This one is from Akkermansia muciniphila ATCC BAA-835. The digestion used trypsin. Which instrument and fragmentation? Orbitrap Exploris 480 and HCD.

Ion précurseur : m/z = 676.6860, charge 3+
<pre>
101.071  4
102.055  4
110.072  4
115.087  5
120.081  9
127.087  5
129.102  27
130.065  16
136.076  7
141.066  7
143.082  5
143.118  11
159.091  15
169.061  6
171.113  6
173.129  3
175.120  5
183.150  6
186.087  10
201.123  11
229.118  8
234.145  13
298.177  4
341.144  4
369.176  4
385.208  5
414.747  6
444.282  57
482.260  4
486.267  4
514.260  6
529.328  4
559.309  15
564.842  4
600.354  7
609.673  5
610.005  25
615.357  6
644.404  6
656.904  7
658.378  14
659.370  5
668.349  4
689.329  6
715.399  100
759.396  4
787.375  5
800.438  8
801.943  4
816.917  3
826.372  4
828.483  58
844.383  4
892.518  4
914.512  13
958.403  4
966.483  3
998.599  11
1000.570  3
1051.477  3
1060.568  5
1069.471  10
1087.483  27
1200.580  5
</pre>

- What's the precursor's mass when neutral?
  Subtract 1.00728 from the m/z and multiply the result by 3: 2027.036 Da.

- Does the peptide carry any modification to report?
  No modifications to list.

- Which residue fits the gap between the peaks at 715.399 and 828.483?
  Difference 113.084, in line with leucine or isoleucine (L/I) (residue mass 113.084).

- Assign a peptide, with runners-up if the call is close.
  AASQGVEGSGWGILGVDPISK (confidence 99%)

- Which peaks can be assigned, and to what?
  101.071 immonium Q | 102.055 immonium E | 115.087 a(2) | 129.102 y(1)-H2O | 143.082 b(2) | 143.118 internal GI-CO | 159.091 immonium W | 171.113 internal GI | 173.129 internal IS-CO | 186.087 internal QG | 201.123 internal IS | 229.118 internal VE | 234.145 y(2) | 298.177 internal PIS | 341.144 b(4)-NH3 | 369.176 internal GVDP | 385.208 internal LGVD | 414.747 y(8)++ | 444.282 y(4) | 486.267 a(6) | 514.260 b(6) | 559.309 y(5) | 658.378 y(6) | 715.399 y(7) | 826.372 b(10)-H2O | 828.483 y(8) | 844.383 b(10) | 998.599 y(10) | 1069.471 b(12)-H2O | 1087.483 b(12)

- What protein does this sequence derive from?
  Superoxide dismutase (Amuc_1592, B2ULM5), residues 129 to 149.

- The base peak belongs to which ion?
  The peak at m/z 715.399 belongs to y(7), i.e. the last 7 residues (GVDPISK), charge 1+.

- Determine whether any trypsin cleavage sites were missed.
  The peptide contains none.

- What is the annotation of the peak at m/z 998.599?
  At m/z 998.599: y(10), corresponding to the last 10 residues (GILGVDPISK), charge 1+.